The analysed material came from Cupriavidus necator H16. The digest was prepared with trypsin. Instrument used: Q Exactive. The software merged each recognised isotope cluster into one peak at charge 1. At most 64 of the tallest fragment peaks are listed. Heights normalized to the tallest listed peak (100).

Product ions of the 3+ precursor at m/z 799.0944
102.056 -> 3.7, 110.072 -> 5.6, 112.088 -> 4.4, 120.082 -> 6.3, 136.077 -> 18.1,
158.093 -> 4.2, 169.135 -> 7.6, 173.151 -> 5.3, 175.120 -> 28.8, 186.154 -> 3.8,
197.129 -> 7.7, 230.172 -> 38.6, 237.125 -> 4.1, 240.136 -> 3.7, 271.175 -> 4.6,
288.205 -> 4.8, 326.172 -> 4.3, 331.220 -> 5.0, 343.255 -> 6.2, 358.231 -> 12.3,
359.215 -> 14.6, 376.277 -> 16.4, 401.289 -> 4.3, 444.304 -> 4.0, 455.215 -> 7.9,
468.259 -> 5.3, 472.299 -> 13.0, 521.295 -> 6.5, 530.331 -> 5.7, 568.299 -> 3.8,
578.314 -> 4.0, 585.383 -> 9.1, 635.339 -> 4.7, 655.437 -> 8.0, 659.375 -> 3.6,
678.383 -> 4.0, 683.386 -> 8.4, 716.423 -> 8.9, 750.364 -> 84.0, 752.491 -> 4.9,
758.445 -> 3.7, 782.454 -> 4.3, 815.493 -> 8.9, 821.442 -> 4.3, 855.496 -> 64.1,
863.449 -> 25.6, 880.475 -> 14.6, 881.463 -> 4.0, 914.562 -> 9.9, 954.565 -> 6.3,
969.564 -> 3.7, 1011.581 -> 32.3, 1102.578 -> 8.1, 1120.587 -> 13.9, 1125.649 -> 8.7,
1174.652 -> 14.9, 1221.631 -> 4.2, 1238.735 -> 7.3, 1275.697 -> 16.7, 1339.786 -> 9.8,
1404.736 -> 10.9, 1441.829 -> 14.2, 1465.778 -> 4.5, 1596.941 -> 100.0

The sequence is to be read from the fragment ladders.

The precursor sits at m/z 799.0944 with charge 3+, so the neutral mass is 2394.261 Da.

From a start of water plus a proton (19.018), the y ions read from the C-terminal end:
y1 175.120: +156.102 = R
y2 288.205: +113.085 = L/I
y3 401.289: +113.084 = L/I
y4 530.331: +129.042 = E
y5 659.375: +129.044 = E
y6 758.445: +99.070 = V
y7 855.496: +97.051 = P
y8 954.565: +99.069 = V
y9 1011.581: +57.016 = G
y10 1174.652: +163.071 = Y
y11 1275.697: +101.045 = T
y12 1404.736: +129.039 = E
Remainder from the last y ion to MH+: 990.53 = an unresolved gap

From the N-terminus, the b series, with one proton (1.007) as its origin:
b 1120.587: +1119.580 = an unresolved gap
b 1221.631: +101.044 = T

So far the sequence reads (990.53 Da)ETYGVPVEELLR, with masses in place of the unread parts. Leu and Ile weigh the same, so both are written L.

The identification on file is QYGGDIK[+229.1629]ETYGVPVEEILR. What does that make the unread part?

- QYGGDIK[+229.1629]: calculated 990.534, observed 990.53
Calculated mass 2394.263 Da; observed 2394.261 Da.

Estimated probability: 0.99
Peak labels: y1 (175.12), y2 (288.21), y3 (401.29), y4 (530.33), y5 (659.38), y6 (758.45), y7 (855.50), y8 (954.57), y9 (1011.58), y10 (1174.65), y11 (1275.70), y12 (1404.74), b8 (1120.59), b9 (1221.63), y1-17 (158.09), y2-17 (271.18), b8-18 (1102.58), internal PVE (326.17), internal PVEE (455.22), internal PVEEI (568.30), immonium E (102.06), immonium R-17 (112.09), immonium Y (136.08), whole tag (230.17)